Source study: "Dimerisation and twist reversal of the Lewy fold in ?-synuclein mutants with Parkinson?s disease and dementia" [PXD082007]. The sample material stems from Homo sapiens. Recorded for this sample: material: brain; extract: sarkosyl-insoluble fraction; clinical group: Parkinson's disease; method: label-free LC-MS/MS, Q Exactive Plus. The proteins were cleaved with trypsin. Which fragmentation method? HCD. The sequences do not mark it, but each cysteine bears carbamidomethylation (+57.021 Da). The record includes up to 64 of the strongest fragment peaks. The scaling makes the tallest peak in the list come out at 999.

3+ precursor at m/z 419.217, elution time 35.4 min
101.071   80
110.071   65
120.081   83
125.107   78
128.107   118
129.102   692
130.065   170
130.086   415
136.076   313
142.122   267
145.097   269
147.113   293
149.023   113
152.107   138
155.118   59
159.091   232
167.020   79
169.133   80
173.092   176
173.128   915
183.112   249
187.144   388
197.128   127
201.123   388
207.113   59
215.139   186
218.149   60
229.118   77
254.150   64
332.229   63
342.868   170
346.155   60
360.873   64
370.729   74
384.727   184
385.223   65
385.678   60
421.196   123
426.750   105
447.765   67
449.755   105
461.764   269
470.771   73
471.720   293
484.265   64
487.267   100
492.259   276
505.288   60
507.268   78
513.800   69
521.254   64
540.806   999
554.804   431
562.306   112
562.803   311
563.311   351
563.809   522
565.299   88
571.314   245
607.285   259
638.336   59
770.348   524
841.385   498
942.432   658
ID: LTVTAYDCGKK
Confidence: 0.99
Other candidates: -
Mods: only the fixed ones; Molecular formula: C54H90N14O18S; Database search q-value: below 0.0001; Source protein: Calsyntenin-1 (CLSTN1, O94985); Taxon: Homo sapiens; Neutral mass: 1254.629 Da
Peak labels: 147.113: y_1 +K; 332.229: y_3 +GK; 492.259: y_4 +C; 607.285: y_5 +D; 770.348: y_6 +Y; 385.678: y_6^2; 841.385: y_7 +A; 421.196: y_7^2; 942.432: y_8 +T; 471.720: y_8^2; 521.254: y_9^2 +V; 215.139: b_2 +LT; 129.102: y_1-H2O; 130.086: y_1-NH3; 197.128: b_2-H2O; 187.144: a_2; 346.155: internal-CGK; 136.076: Imm-Y